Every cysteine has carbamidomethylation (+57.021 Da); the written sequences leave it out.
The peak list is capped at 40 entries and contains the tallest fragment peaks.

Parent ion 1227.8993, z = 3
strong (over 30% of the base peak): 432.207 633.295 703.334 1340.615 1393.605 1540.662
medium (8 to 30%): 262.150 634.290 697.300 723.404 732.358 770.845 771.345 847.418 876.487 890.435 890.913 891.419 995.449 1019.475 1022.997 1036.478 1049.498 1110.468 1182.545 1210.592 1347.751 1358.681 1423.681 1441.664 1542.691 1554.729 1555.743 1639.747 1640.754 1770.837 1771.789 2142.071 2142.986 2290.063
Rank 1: MTKPGGFSPDYSALSTASLMVFPWDYEPSTGDAR (low, 60%)
Observed mass: 3680.676 Da
Annotation: 697.300 y12 2+, 703.334 y7, 770.845 y13 2+, 771.345 y13 2+ isotope, 890.913 b18-H2O 2+, 891.419 b18-NH3 2+, 995.449 y9, 1110.468 y10, 1393.605 y12, 1540.662 y13, 1639.747 y14, 1640.754 b16, 2142.986 y19

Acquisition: Sample: Myxococcus xanthus DK 1622. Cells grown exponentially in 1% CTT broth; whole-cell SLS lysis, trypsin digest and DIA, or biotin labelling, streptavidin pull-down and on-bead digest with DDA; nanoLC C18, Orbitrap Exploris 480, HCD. The sample: strain: DK1622 background; material: cells. Digested with trypsin. The spectra come from Orbitrap Exploris 480, and fragmentation was by HCD.